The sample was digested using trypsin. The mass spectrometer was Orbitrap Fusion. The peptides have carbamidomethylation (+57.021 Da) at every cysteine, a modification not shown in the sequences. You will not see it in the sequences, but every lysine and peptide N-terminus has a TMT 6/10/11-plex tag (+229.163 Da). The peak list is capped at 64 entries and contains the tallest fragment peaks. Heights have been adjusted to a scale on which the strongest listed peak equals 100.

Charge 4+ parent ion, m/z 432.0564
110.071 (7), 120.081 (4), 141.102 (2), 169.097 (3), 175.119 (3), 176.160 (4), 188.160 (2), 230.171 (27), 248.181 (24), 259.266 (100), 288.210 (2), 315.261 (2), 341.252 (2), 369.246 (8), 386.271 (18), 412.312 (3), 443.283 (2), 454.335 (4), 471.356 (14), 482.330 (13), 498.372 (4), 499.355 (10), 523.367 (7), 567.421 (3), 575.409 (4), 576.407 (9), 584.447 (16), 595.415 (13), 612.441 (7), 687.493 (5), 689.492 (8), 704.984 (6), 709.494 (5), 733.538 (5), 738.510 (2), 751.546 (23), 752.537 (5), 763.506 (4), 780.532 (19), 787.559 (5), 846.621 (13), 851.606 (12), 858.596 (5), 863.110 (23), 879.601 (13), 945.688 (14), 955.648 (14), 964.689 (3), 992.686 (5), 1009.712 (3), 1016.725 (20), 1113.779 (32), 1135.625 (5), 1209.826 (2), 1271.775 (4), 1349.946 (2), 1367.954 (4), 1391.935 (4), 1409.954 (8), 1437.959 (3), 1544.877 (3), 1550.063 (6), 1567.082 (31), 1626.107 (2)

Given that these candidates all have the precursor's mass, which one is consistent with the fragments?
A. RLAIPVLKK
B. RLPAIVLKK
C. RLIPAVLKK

Candidate C: RLIPAVLKK. Totals of matched b and y ions: 9 for A, 9 for B and 13 for C.

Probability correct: 99%
Ion assignments: 230.171 whole tag, 386.271 b1, 482.330 b2-17, 499.355 b2, 584.447 a3, 595.415 b3-17, 612.441 b3, 709.494 b4, 733.538 y2, 738.510 PAVLK internal, 752.537 a5, 763.506 b5-17, 780.532 b5, 846.621 y3, 851.606 a6, 863.110 precursor(2+), 879.601 b6, 945.688 y4, 964.689 a7, 992.686 b7, 1016.725 y5, 1113.779 y6, 1209.826 y7-17, 1349.946 b8